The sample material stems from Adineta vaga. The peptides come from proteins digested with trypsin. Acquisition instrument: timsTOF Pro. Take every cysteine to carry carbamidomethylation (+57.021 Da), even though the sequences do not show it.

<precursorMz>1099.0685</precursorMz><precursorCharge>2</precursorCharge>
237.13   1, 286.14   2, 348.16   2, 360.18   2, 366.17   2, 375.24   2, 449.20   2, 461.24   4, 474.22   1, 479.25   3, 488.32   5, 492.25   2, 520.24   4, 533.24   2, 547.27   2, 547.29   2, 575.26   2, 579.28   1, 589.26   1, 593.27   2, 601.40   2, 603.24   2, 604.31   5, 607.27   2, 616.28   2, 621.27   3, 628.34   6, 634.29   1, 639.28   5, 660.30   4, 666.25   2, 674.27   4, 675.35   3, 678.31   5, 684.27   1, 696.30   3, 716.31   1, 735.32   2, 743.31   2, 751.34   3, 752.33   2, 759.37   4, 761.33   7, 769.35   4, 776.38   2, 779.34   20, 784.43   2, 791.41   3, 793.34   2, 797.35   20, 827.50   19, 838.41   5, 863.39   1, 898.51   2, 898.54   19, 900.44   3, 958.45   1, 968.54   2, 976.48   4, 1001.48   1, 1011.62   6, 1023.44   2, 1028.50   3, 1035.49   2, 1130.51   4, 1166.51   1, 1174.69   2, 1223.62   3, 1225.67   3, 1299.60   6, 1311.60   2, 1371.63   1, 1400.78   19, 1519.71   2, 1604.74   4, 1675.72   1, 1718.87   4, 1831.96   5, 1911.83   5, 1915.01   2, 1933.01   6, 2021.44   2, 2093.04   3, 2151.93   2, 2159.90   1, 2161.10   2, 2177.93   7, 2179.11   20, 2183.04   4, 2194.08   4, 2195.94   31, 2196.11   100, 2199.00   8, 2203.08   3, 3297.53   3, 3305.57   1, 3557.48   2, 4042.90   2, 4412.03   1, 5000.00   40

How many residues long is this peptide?
The peptide has 19 residues.

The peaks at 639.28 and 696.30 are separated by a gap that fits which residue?
The separation is 57.02, consistent with glycine (G) at residue mass 57.02.

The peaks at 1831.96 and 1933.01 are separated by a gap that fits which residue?
The distance between the peaks is 101.05, which fits the residue mass of threonine (T), 101.05.

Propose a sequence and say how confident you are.
TYTLCGTPEYIAPEIILSR, very strong

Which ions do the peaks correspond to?
| m/z | ion |
|---|---|
| 797.35 | b7+ |
| 779.34 | b7-H2O+ |
| 898.54 | y8+ |
| 1400.78 | y12+ |
| 827.50 | y7+ |
| 1299.60 | b11+ |
| 1933.01 | y17+ |
| 1011.62 | y9+ |
| 639.28 | b5+ |
| 1831.96 | y16+ |
| 488.32 | y4+ |
| 1718.87 | y15+ |
| 769.35 | a7+ |
| 461.24 | b4-H2O+ |
| 621.27 | b5-H2O+ |
| 479.25 | b4+ |
| 696.30 | b6+ |
| 375.24 | y3+ |
| 348.16 | b3-H2O+ |
| 601.40 | y5+ |
| 1915.01 | y17-H2O+ |
| 1023.44 | b9+ |
| 366.17 | b3+ |
| 1174.69 | y10+ |
| 237.13 | a2+ |